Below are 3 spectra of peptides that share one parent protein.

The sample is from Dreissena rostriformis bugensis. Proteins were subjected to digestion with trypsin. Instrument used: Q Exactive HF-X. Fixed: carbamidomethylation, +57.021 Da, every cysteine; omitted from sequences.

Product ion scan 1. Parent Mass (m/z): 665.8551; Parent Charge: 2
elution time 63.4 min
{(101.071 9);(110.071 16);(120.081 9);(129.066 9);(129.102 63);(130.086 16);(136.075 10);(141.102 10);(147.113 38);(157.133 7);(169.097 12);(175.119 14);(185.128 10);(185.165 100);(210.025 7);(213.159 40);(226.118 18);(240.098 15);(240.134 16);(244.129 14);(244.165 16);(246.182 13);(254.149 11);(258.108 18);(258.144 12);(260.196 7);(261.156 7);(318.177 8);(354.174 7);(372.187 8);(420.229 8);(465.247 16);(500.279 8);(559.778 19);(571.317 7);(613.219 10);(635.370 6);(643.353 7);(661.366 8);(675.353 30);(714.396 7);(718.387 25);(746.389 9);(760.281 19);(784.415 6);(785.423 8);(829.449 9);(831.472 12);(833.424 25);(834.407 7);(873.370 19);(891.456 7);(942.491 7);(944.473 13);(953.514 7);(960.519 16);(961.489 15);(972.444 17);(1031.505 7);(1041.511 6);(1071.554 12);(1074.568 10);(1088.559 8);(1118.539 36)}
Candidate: LVSSDGHEFIVK - very strong
Annotated peaks:
{(101.071 9) (n/a);(110.071 16) (Imm-H);(120.081 9) (Imm-F);(129.066 9) (n/a);(129.102 63) (y_1-H2O);(130.086 16) (y_1-NH3);(136.075 10) (n/a);(141.102 10) (n/a);(147.113 38) (y_1);(157.133 7) (n/a);(169.097 12) (n/a);(175.119 14) (n/a);(185.128 10) (n/a);(185.165 100) (a_2);(210.025 7) (n/a);(213.159 40) (b_2);(226.118 18) (n/a);(240.098 15) (n/a);(240.134 16) (n/a);(244.129 14) (n/a);(244.165 16) (n/a);(246.182 13) (y_2);(254.149 11) (n/a);(258.108 18) (n/a);(258.144 12) (n/a);(260.196 7) (n/a);(261.156 7) (n/a);(318.177 8) (n/a);(354.174 7) (n/a);(372.187 8) (n/a);(420.229 8) (n/a);(465.247 16) (n/a);(500.279 8) (n/a);(559.778 19) (y_10^2);(571.317 7) (n/a);(613.219 10) (n/a);(635.370 6) (y_5);(643.353 7) (n/a);(661.366 8) (n/a);(675.353 30) (n/a);(714.396 7) (n/a);(718.387 25) (n/a);(746.389 9) (n/a);(760.281 19) (n/a);(784.415 6) (n/a);(785.423 8) (n/a);(829.449 9) (y_7);(831.472 12) (n/a);(833.424 25) (n/a);(834.407 7) (n/a);(873.370 19) (n/a);(891.456 7) (n/a);(942.491 7) (n/a);(944.473 13) (y_8);(953.514 7) (n/a);(960.519 16) (n/a);(961.489 15) (n/a);(972.444 17) (b_9);(1031.505 7) (y_9);(1041.511 6) (n/a);(1071.554 12) (n/a);(1074.568 10) (n/a);(1088.559 8) (n/a);(1118.539 36) (y_10)}

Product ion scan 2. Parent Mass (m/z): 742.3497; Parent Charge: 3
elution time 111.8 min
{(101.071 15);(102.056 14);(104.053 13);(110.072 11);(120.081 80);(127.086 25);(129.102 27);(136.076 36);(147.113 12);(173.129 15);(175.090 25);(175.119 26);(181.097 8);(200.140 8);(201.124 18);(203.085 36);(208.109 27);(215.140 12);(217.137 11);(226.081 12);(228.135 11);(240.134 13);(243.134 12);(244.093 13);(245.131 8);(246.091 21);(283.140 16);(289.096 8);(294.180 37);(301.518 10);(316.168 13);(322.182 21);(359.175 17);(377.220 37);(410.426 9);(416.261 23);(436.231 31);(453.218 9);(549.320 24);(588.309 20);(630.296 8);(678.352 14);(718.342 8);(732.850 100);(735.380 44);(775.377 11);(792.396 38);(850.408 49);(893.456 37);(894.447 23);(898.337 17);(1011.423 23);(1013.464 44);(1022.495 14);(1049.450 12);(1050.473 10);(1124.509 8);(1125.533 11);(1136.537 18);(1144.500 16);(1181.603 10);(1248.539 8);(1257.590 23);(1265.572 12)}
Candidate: AMLSGPGQFAENETNEINFR - very strong
Annotated peaks:
{(101.071 15) (Imm-Q);(102.056 14) (Imm-E);(104.053 13) (Imm-M);(110.072 11) (n/a);(120.081 80) (Imm-F);(127.086 25) (n/a);(129.102 27) (n/a);(136.076 36) (n/a);(147.113 12) (n/a);(173.129 15) (n/a);(175.090 25) (a_2);(175.119 26) (y_1);(181.097 8) (n/a);(200.140 8) (n/a);(201.124 18) (n/a);(203.085 36) (b_2);(208.109 27) (n/a);(215.140 12) (n/a);(217.137 11) (n/a);(226.081 12) (n/a);(228.135 11) (n/a);(240.134 13) (n/a);(243.134 12) (n/a);(244.093 13) (n/a);(245.131 8) (n/a);(246.091 21) (n/a);(283.140 16) (int(PGQ));(289.096 8) (n/a);(294.180 37) (n/a);(301.518 10) (n/a);(316.168 13) (b_3);(322.182 21) (y_2);(359.175 17) (n/a);(377.220 37) (n/a);(410.426 9) (n/a);(416.261 23) (n/a);(436.231 31) (y_3);(453.218 9) (n/a);(549.320 24) (y_4);(588.309 20) (n/a);(630.296 8) (n/a);(678.352 14) (y_5);(718.342 8) (n/a);(732.850 100) (n/a);(735.380 44) (n/a);(775.377 11) (y_6-NH3);(792.396 38) (y_6);(850.408 49) (n/a);(893.456 37) (y_7);(894.447 23) (n/a);(898.337 17) (n/a);(1011.423 23) (n/a);(1013.464 44) (n/a);(1022.495 14) (y_8);(1049.450 12) (n/a);(1050.473 10) (n/a);(1124.509 8) (n/a);(1125.533 11) (n/a);(1136.537 18) (y_9);(1144.500 16) (n/a);(1181.603 10) (n/a);(1248.539 8) (y_10-NH3);(1257.590 23) (n/a);(1265.572 12) (y_10)}

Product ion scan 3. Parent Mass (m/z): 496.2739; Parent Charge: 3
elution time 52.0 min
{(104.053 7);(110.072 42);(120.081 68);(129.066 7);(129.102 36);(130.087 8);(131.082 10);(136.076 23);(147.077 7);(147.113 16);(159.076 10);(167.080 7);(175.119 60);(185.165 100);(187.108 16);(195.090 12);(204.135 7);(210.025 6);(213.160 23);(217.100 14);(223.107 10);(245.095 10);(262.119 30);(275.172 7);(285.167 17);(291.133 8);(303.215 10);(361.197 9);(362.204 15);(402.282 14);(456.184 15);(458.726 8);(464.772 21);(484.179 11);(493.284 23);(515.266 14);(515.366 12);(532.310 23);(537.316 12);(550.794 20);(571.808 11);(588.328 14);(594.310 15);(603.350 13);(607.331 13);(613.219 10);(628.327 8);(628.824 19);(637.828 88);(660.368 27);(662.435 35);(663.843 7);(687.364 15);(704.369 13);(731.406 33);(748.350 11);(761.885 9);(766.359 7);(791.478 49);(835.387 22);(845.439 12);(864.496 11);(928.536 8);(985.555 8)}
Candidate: LVSSDGHEFIVKR - very strong
Annotated peaks:
{(104.053 7) (n/a);(110.072 42) (Imm-H);(120.081 68) (Imm-F);(129.066 7) (n/a);(129.102 36) (n/a);(130.087 8) (n/a);(131.082 10) (n/a);(136.076 23) (n/a);(147.077 7) (n/a);(147.113 16) (n/a);(159.076 10) (n/a);(167.080 7) (n/a);(175.119 60) (y_1);(185.165 100) (a_2);(187.108 16) (int(VS));(195.090 12) (n/a);(204.135 7) (n/a);(210.025 6) (n/a);(213.160 23) (b_2);(217.100 14) (n/a);(223.107 10) (n/a);(245.095 10) (n/a);(262.119 30) (n/a);(275.172 7) (n/a);(285.167 17) (n/a);(291.133 8) (n/a);(303.215 10) (y_2);(361.197 9) (n/a);(362.204 15) (n/a);(402.282 14) (y_3);(456.184 15) (n/a);(458.726 8) (n/a);(464.772 21) (y_7^2);(484.179 11) (n/a);(493.284 23) (y_8^2);(515.266 14) (n/a);(515.366 12) (y_4);(532.310 23) (n/a);(537.316 12) (n/a);(550.794 20) (y_9^2);(571.808 11) (n/a);(588.328 14) (n/a);(594.310 15) (y_10^2);(603.350 13) (n/a);(607.331 13) (n/a);(613.219 10) (n/a);(628.327 8) (n/a);(628.824 19) (y_11-H2O^2);(637.828 88) (y_11^2);(660.368 27) (n/a);(662.435 35) (y_5);(663.843 7) (n/a);(687.364 15) (y_12^2);(704.369 13) (n/a);(731.406 33) (n/a);(748.350 11) (n/a);(761.885 9) (n/a);(766.359 7) (n/a);(791.478 49) (y_6);(835.387 22) (n/a);(845.439 12) (n/a);(864.496 11) (n/a);(928.536 8) (y_7);(985.555 8) (y_8)}
Another precursor seems to contribute: FNAGAGLSAGK/2 at m/z 496.76, with 147.113 = y_1, 204.135 = y_2, 262.119 = b_2, 275.172 = y_3, 362.204 = y_4, 532.310 = y_6, 603.350 = y_7, 660.368 = y_8, 731.406 = y_9

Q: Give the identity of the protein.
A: Elongin-C (DPMN_082911, A0A9D4BAK8, Dreissena polymorpha).

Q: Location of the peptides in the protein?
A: LVSSDGHEFIVK (28-39), LVSSDGHEFIVKR (28-40), AMLSGPGQFAENETNEINFR (51-70).

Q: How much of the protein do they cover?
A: Out of 119 residues, 33; that is 28%.